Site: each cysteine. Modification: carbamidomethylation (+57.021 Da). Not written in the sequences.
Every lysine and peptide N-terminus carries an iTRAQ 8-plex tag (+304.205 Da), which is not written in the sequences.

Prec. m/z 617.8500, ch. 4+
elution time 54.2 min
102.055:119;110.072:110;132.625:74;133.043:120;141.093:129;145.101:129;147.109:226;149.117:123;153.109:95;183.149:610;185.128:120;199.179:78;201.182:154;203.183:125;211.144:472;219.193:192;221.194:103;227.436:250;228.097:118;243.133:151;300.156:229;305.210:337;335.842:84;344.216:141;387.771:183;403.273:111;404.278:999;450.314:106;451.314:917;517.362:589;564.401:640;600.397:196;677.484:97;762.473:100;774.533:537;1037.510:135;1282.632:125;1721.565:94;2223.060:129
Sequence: VLTSGCDSSALEGLPLIK, very strong, 99%
Chemical formula: C94[13C]14H186N26[15N]2O34S; Mass error: -4.4 ppm; Matched intensity: 69%; Cleavages seen: 8 of 17; Order not shown by the fragments: T3-D7, S8-A10, L11-L14
Marked peaks:
102.055:119 [imm. E];110.072:110 [unknown];132.625:74 [unknown];133.043:120 [imm. C(cam)];141.093:129 [unknown];145.101:129 [unknown];147.109:226 [unknown];149.117:123 [unknown];153.109:95 [unknown];183.149:610 [internal-LP-CO];185.128:120 [internal-AL];199.179:78 [unknown];201.182:154 [unknown];203.183:125 [unknown];211.144:472 [internal-LP];219.193:192 [unknown];221.194:103 [unknown];227.436:250 [unknown];228.097:118 [unknown];243.133:151 [internal-LE];300.156:229 [unknown];305.210:337 [whole tag];335.842:84 [unknown];344.216:141 [unknown];387.771:183 [y(4)++];403.273:111 [unknown];404.278:999 [b(1)];450.314:106 [unknown];451.314:917 [y(1)];517.362:589 [b(2)];564.401:640 [y(2)];600.397:196 [b(3)-H2O];677.484:97 [y(3)];762.473:100 [unknown];774.533:537 [y(4)];1037.510:135 [b(7)];1282.632:125 [b(10)];1721.565:94 [unknown];2223.060:129 [unknown]

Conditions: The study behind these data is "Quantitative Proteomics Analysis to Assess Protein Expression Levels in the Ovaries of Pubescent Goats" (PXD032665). The sample material stems from Capra hircus. Digest: trypsin. Analysis was carried out on Q Exactive HF.